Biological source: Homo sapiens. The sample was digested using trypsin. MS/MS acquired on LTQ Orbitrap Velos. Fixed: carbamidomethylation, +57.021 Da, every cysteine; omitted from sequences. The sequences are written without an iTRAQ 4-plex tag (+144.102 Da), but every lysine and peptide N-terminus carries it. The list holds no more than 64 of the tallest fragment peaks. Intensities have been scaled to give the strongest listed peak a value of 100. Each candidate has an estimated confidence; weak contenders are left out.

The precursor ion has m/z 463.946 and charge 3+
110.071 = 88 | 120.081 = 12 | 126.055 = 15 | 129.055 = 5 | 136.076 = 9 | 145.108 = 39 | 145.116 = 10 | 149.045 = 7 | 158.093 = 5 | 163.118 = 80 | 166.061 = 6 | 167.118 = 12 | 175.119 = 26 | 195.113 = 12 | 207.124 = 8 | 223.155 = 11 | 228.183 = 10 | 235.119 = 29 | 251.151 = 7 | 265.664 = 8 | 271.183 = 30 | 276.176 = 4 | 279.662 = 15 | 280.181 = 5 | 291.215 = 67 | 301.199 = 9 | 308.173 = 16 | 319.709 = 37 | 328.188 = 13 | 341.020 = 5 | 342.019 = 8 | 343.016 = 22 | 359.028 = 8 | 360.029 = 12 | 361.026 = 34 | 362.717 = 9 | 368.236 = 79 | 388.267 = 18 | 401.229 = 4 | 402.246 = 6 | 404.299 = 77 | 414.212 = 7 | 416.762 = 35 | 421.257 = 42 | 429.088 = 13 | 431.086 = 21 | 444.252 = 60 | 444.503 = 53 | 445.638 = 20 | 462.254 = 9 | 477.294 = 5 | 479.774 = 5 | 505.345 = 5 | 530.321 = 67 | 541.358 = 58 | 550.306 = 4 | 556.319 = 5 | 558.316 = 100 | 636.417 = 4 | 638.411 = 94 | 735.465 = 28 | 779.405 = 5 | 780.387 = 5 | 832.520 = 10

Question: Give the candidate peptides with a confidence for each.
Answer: YLHPPPHLK
Confidence in the match: secure

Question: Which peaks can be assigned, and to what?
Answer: y1 291.215; y2 404.299; y3 541.358; y3++ 271.183; y4 638.411; y4++ 319.709; y5 735.465; y5++ 368.236; y6 832.520; y6++ 416.762; b1 308.173; b2 421.257; b3 558.316; b3++ 279.662; b4++ 328.188; a1 280.181; a3 530.321; int(PP-CO) 167.118; int(PP) 195.113; int(HP-CO) 207.124; int(LH-CO) 223.155; int(HP) 235.119; int(LH) 251.151; imm(H) 110.071; imm(Y) 136.076; whole tag 145.108

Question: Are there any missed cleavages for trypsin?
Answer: It has none.

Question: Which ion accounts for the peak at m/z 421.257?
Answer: m/z 421.257 is labelled b2, which refers to the first 2 residues (YL), charge 1+.

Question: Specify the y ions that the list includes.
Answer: y1, y2, y3, y4, y5 and y6.

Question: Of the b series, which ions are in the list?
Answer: b1, b2, b3 and b4.